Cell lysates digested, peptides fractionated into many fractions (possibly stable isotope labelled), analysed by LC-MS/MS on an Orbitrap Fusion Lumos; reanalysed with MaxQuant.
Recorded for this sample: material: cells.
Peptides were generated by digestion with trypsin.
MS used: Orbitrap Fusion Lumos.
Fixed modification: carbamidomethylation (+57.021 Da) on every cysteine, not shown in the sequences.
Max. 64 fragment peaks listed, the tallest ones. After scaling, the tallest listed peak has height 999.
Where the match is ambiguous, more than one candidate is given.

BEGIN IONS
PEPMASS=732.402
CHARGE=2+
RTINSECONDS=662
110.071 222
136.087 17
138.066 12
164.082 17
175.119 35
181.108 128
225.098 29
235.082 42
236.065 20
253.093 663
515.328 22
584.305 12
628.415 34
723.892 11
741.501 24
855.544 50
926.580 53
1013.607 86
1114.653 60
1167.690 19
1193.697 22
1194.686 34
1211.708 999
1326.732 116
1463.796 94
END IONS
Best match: HDPTSANLLQLVR (confidence 0.99)
PTMs: none
Monoisotopic mass: 1462.7892 Da
Explained intensity: 92%
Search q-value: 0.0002
Fragment annotation: 110.071 (H immonium); 175.119 (y1); 225.098 (a2); 235.082 (b2-H2O); 253.093 (b2); 515.328 (y4); 584.305 (internal PTSANL); 628.415 (y5); 723.892 (p-NH3++); 741.501 (y6); 855.544 (y7); 926.580 (y8); 1013.607 (y9); 1114.653 (y10); 1193.697 (y11-H2O); 1194.686 (y11-NH3); 1211.708 (y11); 1326.732 (y12); 1463.796 (p)